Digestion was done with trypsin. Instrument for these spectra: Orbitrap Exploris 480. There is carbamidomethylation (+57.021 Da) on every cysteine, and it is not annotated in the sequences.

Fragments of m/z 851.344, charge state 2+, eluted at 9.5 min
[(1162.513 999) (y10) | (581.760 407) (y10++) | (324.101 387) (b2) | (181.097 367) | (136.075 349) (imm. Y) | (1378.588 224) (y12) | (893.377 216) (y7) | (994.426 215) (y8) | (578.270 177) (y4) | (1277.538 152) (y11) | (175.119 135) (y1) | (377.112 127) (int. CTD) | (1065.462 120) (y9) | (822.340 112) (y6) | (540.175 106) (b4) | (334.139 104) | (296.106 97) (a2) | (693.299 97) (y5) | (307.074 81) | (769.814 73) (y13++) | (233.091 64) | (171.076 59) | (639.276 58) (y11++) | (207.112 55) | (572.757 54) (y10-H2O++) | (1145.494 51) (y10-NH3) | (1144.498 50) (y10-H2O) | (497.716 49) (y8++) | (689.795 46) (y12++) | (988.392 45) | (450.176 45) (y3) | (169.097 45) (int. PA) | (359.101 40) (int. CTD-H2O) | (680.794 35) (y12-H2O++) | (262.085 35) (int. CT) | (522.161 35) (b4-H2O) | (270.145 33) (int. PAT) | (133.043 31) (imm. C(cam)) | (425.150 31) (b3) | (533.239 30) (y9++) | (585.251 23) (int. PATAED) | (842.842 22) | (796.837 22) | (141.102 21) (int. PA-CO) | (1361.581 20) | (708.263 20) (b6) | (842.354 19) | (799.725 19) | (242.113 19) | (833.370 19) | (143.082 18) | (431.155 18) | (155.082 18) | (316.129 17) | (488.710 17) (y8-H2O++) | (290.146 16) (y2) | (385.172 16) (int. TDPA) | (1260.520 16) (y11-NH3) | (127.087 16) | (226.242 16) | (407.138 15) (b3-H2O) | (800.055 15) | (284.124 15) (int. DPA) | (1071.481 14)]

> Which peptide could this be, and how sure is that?
1. YCTDPATAEDKCDR (99%)